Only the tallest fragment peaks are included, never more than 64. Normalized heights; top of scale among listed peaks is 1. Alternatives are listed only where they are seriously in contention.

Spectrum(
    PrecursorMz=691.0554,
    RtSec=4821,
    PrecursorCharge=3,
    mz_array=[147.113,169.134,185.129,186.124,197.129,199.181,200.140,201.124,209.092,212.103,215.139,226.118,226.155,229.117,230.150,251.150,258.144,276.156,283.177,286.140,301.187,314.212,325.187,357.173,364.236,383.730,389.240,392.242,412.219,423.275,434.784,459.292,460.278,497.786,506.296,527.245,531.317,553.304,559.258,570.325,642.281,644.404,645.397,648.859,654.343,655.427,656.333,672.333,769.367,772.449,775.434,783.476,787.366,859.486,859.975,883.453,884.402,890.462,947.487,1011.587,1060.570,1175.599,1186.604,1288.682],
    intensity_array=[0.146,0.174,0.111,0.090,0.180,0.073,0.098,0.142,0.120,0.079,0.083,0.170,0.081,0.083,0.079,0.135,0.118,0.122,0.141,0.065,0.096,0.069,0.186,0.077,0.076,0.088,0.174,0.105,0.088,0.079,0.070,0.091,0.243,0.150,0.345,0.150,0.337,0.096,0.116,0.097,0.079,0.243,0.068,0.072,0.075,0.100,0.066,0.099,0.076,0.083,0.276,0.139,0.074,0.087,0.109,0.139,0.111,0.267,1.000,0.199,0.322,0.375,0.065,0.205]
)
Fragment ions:
147.113	y1 +K
276.156	y2 +E
389.240	y3 +L
460.278	y4 +A
531.317	y5 +A
644.404	y6 +L
775.434	y7 +M
890.462	y8 +D
947.487	y9 +G
1060.570	y10 +L
1175.599	y11 +D
1288.682	y12 +L
230.150	b2 +KT
459.292	b4 +KT
783.476	b7 +PVQ
392.242	b7^2+
1011.587	b9 +LD
506.296	b9^2+
648.859	b12^2+ +LGD
258.144	y2-H2O
383.730	b7-NH3^2+
497.786	b9-NH3^2+
169.134	int. PV-CO
185.129	int. LA
197.129	int. PV
201.124	int. LD-CO
229.117	int. LD
286.140	int. DLG
325.187	int. PVQ
Top hit: KTKTPVQLDLGDMLAALEK
Probability: 99%
Modified residues: none
Molecular formula: C91H159N23O29S
Source protein: Selenocysteine insertion sequence-binding protein 2-like (Secisbp2l, Q6A098)
Precursor neutral mass: 2070.144 Da

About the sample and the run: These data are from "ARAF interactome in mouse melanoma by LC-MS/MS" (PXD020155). The sample is from Mus musculus. Cleaved with trypsin. The peptide ions were fragmented by HCD; the mass spectrometer was Q Exactive HF-X.